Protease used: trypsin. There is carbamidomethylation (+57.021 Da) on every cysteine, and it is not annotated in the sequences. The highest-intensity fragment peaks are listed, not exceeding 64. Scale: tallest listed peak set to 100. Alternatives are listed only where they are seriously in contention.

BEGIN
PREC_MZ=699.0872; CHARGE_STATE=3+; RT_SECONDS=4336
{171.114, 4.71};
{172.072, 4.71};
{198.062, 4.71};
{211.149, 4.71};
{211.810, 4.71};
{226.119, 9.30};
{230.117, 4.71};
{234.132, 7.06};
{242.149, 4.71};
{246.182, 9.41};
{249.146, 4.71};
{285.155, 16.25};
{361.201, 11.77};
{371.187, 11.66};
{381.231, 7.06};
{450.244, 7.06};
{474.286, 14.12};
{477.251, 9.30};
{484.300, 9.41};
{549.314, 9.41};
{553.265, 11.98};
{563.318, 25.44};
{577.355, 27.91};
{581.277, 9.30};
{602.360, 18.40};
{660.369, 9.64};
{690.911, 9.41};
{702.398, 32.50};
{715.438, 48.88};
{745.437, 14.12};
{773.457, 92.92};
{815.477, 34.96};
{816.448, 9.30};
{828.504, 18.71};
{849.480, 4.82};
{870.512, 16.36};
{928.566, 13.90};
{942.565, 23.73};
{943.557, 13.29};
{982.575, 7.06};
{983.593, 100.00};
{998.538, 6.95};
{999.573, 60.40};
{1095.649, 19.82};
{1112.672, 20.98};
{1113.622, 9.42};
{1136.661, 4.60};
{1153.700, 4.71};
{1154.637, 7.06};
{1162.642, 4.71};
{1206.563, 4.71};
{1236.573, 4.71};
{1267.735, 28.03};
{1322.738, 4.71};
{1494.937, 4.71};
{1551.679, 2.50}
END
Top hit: LPPGPTPLPIIGNILQIDVK, favoured; else LPPGPTPLPILGNILQLDVK, outside chance
Observed mass: 2094.240 Da
Fragment matches (best match): y2 (246.182) | y4 (474.286) | y5 (602.360) | y6 (715.438) | y7 (828.504) | y8 (942.565) | y9 (999.573) | y10 (1112.672) | b6 (563.318) | b7 (660.369) | b8 (773.457) | b9 (870.512) | b10 (983.593) | b12 (1153.700) | b13 (1267.735) | y9-NH3 (982.575) | y10-NH3 (1095.649) | IG internal (171.114) | GN internal (172.072) | LQ internal (242.149) | IGN internal (285.155)